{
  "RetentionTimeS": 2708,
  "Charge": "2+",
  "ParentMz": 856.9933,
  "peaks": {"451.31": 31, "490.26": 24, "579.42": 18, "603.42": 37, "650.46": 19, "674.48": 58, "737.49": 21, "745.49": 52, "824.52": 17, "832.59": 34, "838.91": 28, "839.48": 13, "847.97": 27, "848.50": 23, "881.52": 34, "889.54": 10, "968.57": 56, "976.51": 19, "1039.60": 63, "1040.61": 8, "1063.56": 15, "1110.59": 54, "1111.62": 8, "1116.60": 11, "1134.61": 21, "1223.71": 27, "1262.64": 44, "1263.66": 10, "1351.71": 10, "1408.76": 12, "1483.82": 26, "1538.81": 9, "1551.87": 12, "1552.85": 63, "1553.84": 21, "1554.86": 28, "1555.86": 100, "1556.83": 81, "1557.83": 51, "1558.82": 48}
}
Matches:
- [TMTpro]-GQLAASGSSAQK[TMTpro] (99%)
PTMs: a TMTpro tag on the N-terminus and a TMTpro tag on K12; Theoretical neutral mass: 1711.9714 Da; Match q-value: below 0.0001; Precursor neutral mass: 1711.972 Da
Fragment ions: 451.31: y1, 490.26: b2, 579.42: y2, 603.42: b3, 650.46: y3, 674.48: b4, 737.49: y4, 745.49: b5, 824.52: y5, 832.59: b6, 847.97: precursor-H2O^2, 881.52: y6, 889.54: b7, 968.57: y7, 976.51: b8, 1039.60: y8, 1040.61: y8 13C, 1063.56: b9, 1110.59: y9, 1111.62: y9 13C, 1116.60: b10-H2O, 1134.61: b10, 1223.71: y10, 1262.64: b11, 1263.66: b11 13C, 1351.71: y11

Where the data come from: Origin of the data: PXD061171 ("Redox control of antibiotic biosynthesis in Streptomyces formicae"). Biological source: Streptomyces formicae. Sample details: material: whole-cell biomass; medium: SFM agar; time: 5 days growth. The protease used was trypsin. Tandem mass spectra were obtained on Orbitrap Eclipse by means of CID fragmentation. Low-resolution MS/MS; allow 0.5 m/z on fragment masses.